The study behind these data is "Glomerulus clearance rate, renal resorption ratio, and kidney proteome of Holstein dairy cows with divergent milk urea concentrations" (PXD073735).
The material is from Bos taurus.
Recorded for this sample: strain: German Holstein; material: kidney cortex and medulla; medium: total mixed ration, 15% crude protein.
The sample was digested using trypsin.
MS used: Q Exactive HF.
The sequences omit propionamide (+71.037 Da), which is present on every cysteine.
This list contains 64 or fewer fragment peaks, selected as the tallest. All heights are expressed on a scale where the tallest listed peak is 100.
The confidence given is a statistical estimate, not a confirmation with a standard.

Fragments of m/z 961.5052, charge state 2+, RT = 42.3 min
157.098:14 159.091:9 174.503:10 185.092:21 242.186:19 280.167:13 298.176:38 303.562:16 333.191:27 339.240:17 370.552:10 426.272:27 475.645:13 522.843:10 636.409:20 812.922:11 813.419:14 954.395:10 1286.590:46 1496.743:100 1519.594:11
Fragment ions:
333.19 y2+ +WK
1286.59 y10+
1496.74 y12+ +PL
812.92 y13++ +K
185.09 b2+ +SP
298.18 b3+ +L
426.27 b4+ +K
636.41 b6+ +PL
280.17 b3-H2O+
157.10 a2+
242.19 int LK
339.24 int PLK
159.09 W immonium
813.42 y13++ 13C
Best candidate: SPLKPLPQEDQQVEWK - probable
PTMs: none
Precursor mass error: +0.7 ppm
Bond coverage: 5 of 15
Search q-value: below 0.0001
From protein: Lysophosphatidic acid phosphatase type 6 (ACP6, A6H757)
Measured neutral mass: 1920.996 Da
Order taken from the database: S1-P2, P5-L6, P7-E14, W15-K16